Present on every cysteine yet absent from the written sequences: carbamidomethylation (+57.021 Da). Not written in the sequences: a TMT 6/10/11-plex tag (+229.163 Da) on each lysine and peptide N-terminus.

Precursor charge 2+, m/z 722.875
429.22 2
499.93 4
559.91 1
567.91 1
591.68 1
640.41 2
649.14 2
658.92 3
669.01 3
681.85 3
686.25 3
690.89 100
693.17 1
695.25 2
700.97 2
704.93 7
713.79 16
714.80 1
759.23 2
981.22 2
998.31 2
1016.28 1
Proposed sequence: AQAGEGVRPSPM(ox) 75%; else AQAGEGVRPSP(ox)M 15%; else AQAGEGVRP(ox)SPM 5%
The doubt is over which residue is modified.
Annotation, assuming the first: b5-NH3+ at 669.01; b5+ at 686.25; p-H2O++ at 713.79

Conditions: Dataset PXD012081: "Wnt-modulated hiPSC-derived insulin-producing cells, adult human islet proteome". Species of origin: Homo sapiens. Recorded for this sample: run type: fraction series; material: hiPSC-derived pancreatic endocrine cells and adult pancreatic islets (mixed in TMT pool); extract: basic pH reversed-phase peptide fraction. The protein sample was treated with trypsin for digestion. The instrument was Orbitrap Fusion, and the fragmentation method was CID. Fragment m/z values are accurate only to about 0.5.